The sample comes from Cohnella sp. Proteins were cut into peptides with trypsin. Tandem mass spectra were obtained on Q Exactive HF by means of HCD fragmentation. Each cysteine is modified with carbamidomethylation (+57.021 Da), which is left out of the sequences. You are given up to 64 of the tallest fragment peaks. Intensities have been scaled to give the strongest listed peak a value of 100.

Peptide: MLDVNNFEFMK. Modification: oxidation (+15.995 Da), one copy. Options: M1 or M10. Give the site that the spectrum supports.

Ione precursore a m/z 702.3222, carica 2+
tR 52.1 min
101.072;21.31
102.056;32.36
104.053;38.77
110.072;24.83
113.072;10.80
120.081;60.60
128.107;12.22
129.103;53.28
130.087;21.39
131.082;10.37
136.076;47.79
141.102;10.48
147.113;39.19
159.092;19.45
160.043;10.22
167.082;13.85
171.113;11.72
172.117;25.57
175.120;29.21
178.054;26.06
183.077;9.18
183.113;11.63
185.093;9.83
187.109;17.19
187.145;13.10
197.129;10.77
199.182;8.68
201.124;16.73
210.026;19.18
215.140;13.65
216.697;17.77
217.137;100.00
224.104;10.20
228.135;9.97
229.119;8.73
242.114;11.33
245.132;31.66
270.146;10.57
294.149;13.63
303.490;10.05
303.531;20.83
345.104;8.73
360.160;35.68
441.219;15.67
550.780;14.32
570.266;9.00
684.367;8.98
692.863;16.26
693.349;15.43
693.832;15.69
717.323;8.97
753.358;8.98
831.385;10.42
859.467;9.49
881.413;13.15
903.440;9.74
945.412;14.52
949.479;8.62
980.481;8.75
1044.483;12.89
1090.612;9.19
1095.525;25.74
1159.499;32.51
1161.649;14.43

There is a fit between b2 at 245.132, b3 at 360.160 and y9 at 1159.499 and M10, and none between b2 at 245.132, b3 at 360.160 and y9 at 1159.499 and M1. The peptide is MLDVNNFEFM[Oxidation]K, with the modification on M10.

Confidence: 0.99
Explained peaks: 102.06 -> immonium E, 104.05 -> immonium M, 120.08 -> immonium F, 129.10 -> y1-H2O, 130.09 -> y1-NH3, 147.11 -> y1, 217.14 -> a2, 245.13 -> b2, 294.15 -> y2, 360.16 -> b3, 441.22 -> y3, 570.27 -> y4, 717.32 -> y5, 831.39 -> y6, 881.41 -> y7-CH4SO, 945.41 -> y7, 980.48 -> y8-CH4SO, 1044.48 -> y8, 1159.50 -> y9